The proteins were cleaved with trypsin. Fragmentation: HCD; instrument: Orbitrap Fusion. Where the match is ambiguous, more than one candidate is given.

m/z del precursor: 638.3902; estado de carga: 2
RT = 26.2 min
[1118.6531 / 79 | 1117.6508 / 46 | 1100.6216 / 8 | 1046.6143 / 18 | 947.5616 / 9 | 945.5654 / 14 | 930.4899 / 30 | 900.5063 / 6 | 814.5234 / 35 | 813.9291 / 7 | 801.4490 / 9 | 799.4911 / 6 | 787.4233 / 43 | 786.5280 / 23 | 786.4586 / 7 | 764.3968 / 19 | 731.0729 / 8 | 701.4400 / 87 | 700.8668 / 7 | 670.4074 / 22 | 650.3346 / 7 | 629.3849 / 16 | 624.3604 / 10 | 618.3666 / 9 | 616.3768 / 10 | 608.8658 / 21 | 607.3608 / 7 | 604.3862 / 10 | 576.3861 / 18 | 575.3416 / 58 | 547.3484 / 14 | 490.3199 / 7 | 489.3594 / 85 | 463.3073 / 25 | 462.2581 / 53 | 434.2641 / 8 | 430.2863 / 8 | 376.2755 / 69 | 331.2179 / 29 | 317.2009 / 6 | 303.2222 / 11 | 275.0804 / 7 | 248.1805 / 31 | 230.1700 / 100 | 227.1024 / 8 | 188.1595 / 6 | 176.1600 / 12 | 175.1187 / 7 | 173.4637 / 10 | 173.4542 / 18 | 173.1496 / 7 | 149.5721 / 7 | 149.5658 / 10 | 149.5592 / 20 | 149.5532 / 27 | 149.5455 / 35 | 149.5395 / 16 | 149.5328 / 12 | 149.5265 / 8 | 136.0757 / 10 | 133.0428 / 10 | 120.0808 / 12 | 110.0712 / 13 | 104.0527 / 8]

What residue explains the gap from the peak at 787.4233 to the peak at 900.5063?
Gap 113.0830: leucine or isoleucine (L/I), residue mass 113.0841.

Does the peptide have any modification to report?
Reportable modification: yes; a TMT 6/10/11-plex tag on the N-terminus and a TMT 6/10/11-plex tag on K7.

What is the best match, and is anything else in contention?
[TMT6plex]-TMLPDLK[TMT6plex], probability 99%

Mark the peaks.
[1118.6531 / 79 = unknown | 1117.6508 / 46 = unknown | 1100.6216 / 8 = unknown | 1046.6143 / 18 = unknown | 947.5616 / 9 = unknown | 945.5654 / 14 = y6+ | 930.4899 / 30 = unknown | 900.5063 / 6 = b6+ | 814.5234 / 35 = y5+ | 813.9291 / 7 = unknown | 801.4490 / 9 = unknown | 799.4911 / 6 = unknown | 787.4233 / 43 = b5+ | 786.5280 / 23 = unknown | 786.4586 / 7 = unknown | 764.3968 / 19 = unknown | 731.0729 / 8 = unknown | 701.4400 / 87 = y4+ | 700.8668 / 7 = unknown | 670.4074 / 22 = unknown | 650.3346 / 7 = unknown | 629.3849 / 16 = precursor-H2O++ | 624.3604 / 10 = unknown | 618.3666 / 9 = unknown | 616.3768 / 10 = unknown | 608.8658 / 21 = unknown | 607.3608 / 7 = unknown | 604.3862 / 10 = y3+ | 576.3861 / 18 = unknown | 575.3416 / 58 = b3+ | 547.3484 / 14 = a3+ | 490.3199 / 7 = unknown | 489.3594 / 85 = y2+ | 463.3073 / 25 = unknown | 462.2581 / 53 = b2+ | 434.2641 / 8 = a2+ | 430.2863 / 8 = unknown | 376.2755 / 69 = y1+ | 331.2179 / 29 = b1+ | 317.2009 / 6 = unknown | 303.2222 / 11 = a1+ | 275.0804 / 7 = unknown | 248.1805 / 31 = unknown | 230.1700 / 100 = cleaved tag | 227.1024 / 8 = unknown | 188.1595 / 6 = unknown | 176.1600 / 12 = unknown | 175.1187 / 7 = unknown | 173.4637 / 10 = unknown | 173.4542 / 18 = unknown | 173.1496 / 7 = unknown | 149.5721 / 7 = unknown | 149.5658 / 10 = unknown | 149.5592 / 20 = unknown | 149.5532 / 27 = unknown | 149.5455 / 35 = unknown | 149.5395 / 16 = unknown | 149.5328 / 12 = unknown | 149.5265 / 8 = unknown | 136.0757 / 10 = unknown | 133.0428 / 10 = unknown | 120.0808 / 12 = unknown | 110.0712 / 13 = unknown | 104.0527 / 8 = imm(M)]

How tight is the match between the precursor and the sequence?
m/z (calc) = 638.3910; error = -1.2 ppm.